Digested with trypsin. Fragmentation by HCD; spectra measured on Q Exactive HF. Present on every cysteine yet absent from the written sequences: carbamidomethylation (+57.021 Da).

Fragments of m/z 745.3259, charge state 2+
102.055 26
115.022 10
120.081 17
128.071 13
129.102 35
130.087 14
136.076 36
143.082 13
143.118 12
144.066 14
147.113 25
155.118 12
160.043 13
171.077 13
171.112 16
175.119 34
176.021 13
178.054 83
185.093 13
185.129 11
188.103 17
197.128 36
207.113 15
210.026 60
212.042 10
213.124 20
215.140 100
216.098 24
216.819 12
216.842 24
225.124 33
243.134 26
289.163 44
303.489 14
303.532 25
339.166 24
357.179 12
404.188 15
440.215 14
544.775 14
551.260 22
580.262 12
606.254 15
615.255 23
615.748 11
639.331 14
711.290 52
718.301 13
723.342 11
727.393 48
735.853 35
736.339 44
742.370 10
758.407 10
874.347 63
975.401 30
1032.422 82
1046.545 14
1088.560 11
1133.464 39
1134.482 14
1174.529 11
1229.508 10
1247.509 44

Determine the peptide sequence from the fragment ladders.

The precursor, m/z 745.3259 with charge state 2+, has neutral mass 1488.637 Da.

From a start of water plus a proton (19.018), the y ions read from the C-terminal end:
y1 175.119: +156.101 = R
y2 289.163: +114.044 = N
y3 404.188: +115.025 = D
y4 551.260: +147.072 = F
y5 711.290: +160.030 = C(+57.02)
y6 874.347: +163.057 = Y
y7 975.401: +101.054 = T
y8 1032.422: +57.021 = G
y9 1133.464: +101.042 = T
y10 1247.509: +114.045 = N
From the last y ion to the intact peptide (MH+): 242.14 = tentatively E + L/I, or K + N, order unknown

From a start of one proton (1.007), the b ions read from the N-terminal end:
b2 243.134: +242.127 = tentatively E + L/I, or K + N, order unknown
b3 357.179: +114.045 = N

Reading, N- to C-terminus: <gap 242.127>NTGTYCFDNR (unresolved stretches are given as masses).

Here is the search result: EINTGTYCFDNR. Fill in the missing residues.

242.127: EI, 242.127 by calculation
Peptide mass: 1488.630 Da (calculated).

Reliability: 99%
Marked peaks:
175.12: y1
289.16: y2
404.19: y3
551.26: y4
711.29: y5
874.35: y6
975.40: y7
1032.42: y8
1133.46: y9
1247.51: y10
243.13: b2
357.18: b3
1229.51: y10-H2O
615.26: y10-H2O++
615.75: y10-NH3++
225.12: b2-H2O
339.17: b3-H2O
440.22: b4-H2O
102.06: a1
215.14: a2
188.10: int. NT-CO
216.10: int. NT
120.08: Imm-F
136.08: Imm-Y